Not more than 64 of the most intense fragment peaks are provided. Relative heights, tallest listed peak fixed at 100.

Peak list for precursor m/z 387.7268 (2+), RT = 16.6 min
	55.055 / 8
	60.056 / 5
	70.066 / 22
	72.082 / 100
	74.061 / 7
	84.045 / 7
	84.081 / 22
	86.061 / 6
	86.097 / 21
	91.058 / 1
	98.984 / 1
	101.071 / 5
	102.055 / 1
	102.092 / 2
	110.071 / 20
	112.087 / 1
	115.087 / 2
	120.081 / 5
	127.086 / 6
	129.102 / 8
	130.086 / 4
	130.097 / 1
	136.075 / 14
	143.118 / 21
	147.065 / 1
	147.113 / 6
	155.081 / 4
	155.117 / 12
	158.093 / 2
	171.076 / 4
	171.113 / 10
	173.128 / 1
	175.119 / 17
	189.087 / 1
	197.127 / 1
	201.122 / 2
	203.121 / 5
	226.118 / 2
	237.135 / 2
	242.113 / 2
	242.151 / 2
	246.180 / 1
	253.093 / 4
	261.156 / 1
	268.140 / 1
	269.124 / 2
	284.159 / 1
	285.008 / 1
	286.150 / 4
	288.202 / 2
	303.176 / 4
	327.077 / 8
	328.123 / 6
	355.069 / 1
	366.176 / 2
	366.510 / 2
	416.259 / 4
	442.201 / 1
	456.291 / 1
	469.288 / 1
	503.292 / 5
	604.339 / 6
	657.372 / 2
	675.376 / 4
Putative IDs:
1) VATSLQR - 99%
Mods: none
Calculated mass: 773.4396 Da
Error: -0.7 ppm
Matched intensity: 53%
Cleavages seen: 6 of 6
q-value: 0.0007
Protein: Sciellin (SCEL, O95171)
Protein positions: 241-247
Protein's organism: Homo sapiens
Observed mass: 773.439 Da
Residues the ladder does not order: none
Peak labels:
72.082  immonium V
143.118  a2+
86.097  immonium L/I
175.119  y1+
171.113  b2+
84.045  immonium Q-NH3
74.061  immonium T
604.339  y5+
101.071  immonium Q
503.292  y4+
675.376  y6+
171.076  TS-H2O internal
303.176  y2+
286.150  y2-NH3+
416.259  y3+
201.122  SL internal
242.151  LQ internal
158.093  y1-NH3+
657.372  y6-H2O+
112.087  immonium R-NH3
189.087  TS internal
173.128  SL-CO internal

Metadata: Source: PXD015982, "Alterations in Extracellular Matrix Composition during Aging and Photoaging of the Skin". Sample origin: Homo sapiens. Sample details: material: skin, inner arm (sun-protected). enzyme=trypsin. The experiment used LTQ Orbitrap Velos as its mass spectrometer.